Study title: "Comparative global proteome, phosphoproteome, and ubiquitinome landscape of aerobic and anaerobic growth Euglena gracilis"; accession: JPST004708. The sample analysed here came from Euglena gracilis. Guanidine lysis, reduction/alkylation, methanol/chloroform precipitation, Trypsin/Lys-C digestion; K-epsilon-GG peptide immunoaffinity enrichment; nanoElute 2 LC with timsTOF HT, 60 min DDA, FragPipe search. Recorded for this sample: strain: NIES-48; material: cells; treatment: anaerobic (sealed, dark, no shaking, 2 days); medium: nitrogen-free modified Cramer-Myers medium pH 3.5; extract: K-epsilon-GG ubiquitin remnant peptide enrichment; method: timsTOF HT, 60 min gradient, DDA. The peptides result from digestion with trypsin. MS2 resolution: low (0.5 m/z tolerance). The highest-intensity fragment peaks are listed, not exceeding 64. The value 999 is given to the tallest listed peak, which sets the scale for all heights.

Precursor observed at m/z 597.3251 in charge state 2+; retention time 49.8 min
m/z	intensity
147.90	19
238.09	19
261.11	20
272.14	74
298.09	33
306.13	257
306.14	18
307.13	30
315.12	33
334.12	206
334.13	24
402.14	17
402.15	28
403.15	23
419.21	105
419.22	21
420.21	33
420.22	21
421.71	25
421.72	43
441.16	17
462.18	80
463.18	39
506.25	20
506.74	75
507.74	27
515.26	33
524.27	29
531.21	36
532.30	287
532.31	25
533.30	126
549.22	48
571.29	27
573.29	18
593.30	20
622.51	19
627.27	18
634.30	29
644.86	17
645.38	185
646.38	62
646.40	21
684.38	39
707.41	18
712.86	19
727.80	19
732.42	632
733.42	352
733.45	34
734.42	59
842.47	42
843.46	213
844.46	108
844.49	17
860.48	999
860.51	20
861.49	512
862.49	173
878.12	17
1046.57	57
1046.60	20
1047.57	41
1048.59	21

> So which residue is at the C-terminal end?
Arginine (R)

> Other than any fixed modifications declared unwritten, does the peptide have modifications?
Modifications to report: none.

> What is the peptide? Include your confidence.
FWQSLLFPR
ID confidence: firm

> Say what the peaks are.
272.14 (y2) | 306.13 (a2) | 334.12 (b2) | 402.15 (y3-NH3) | 419.21 (y3) | 462.18 (b3) | 531.21 (b4-H2O) | 532.30 (y4) | 549.22 (b4) | 634.30 (a5) | 645.38 (y5) | 646.38 (y5 iso1) | 732.42 (y6) | 733.42 (y6 iso1) | 842.47 (y7-H2O) | 843.46 (y7-NH3) | 844.46 (y7-NH3 iso1) | 860.48 (y7) | 1046.57 (y8)